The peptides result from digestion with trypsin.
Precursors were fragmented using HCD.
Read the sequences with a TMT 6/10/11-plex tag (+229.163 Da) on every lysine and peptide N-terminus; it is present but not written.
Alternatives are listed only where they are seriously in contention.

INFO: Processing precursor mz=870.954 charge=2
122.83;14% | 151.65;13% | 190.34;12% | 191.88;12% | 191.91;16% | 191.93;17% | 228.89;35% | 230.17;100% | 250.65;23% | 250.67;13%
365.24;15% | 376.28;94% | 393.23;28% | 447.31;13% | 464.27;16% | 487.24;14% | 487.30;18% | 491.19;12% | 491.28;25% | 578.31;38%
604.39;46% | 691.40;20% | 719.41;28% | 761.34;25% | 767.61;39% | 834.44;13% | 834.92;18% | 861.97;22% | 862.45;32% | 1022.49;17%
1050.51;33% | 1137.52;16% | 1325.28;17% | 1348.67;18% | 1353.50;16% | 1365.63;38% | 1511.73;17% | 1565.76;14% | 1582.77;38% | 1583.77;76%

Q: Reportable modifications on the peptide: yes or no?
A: None to report.

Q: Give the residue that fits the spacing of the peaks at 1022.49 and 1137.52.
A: The spacing of 115.03 matches aspartate (D), whose residue mass is 115.03.

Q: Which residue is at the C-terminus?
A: Lysine (K)

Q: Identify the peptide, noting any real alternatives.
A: YANISEDDLDK - 99%

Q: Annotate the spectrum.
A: 376.28: y1, 604.39: y3, 719.41: y4, 834.44: y5, 1050.51: y7, 1348.67: y10, 393.23: b1, 464.27: b2, 578.31: b3, 691.40: b4, 1022.49: b7, 1137.52: b8, 1365.63: b10, 365.24: a1, 862.45: precursor-NH3^2, 230.17: tag ion

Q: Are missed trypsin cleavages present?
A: Zero.

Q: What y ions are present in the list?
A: y1, y3, y4, y5, y7 and y10.